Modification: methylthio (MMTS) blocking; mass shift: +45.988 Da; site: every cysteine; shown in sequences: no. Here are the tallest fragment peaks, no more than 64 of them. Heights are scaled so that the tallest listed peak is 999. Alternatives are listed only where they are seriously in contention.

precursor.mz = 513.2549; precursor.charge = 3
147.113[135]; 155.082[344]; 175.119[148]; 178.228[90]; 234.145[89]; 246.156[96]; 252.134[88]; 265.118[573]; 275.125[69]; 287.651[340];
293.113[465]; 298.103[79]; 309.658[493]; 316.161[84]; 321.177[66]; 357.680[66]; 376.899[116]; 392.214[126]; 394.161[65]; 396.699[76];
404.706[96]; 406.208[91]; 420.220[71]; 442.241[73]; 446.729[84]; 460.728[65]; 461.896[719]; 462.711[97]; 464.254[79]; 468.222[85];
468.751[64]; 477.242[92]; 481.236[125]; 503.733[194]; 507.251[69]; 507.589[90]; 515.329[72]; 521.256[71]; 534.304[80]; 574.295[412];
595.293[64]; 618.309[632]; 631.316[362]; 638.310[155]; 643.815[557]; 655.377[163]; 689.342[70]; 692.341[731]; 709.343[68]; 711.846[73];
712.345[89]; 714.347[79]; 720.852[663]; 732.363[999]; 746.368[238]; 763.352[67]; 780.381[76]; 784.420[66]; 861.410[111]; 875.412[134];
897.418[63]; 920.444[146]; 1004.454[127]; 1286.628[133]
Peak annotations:
- 147.113: y1+
- 234.145: y2+
- 321.177: y3+
- 392.214: y4+
- 521.256: y5+
- 618.309: y6+
- 309.658: y6++
- 689.342: y7+
- 746.368: y8+
- 875.412: y9+
- 1004.454: y10+
- 595.293: y12++
- 1286.628: y13+
- 643.815: y13++
- 692.341: y14++
- 461.896: y14+++
- 720.852: y15++
- 155.082: b2+
- 252.134: b3+
- 406.208: b5+
- 534.304: b6+
- 396.699: b8++
- 920.444: b10+
- 460.728: b10++
- 711.846: y15-H2O++
- 712.345: y15-NH3++
- 507.251: precursor-H2O+++
- 638.310: internal PPGKEE
- 507.589: precursor-H2O+++ M+1
Best hit: PGPPGKEEGAPEASSK
Confidence: 99%
Mods: none
Formula: C65H104N18O25
Monoisotopic mass: 1536.7420 Da
Share of listed intensity explained: 53%
Backbone bonds with an ion: 15 of 15
Protein: Unconventional myosin-XVIIIa (Myo18a, A0A4Y5WWJ7)
Residues the ladder does not order: none

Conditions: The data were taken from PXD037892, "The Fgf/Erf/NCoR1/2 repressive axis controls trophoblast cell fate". The sample analysed here came from Mus musculus. Sample conditions: strain: TSGFP trophoblast stem cell line; material: trophoblast stem cells; genotype: Tbl1x-3xFlag overexpression; treatment: PD0325901; dose: 3 µM; extract: anti-FLAG co-immunoprecipitation of nuclear extract, on-bead digest; method: Orbitrap Fusion Lumos. Protease used: trypsin. Ion dissociation was performed by HCD.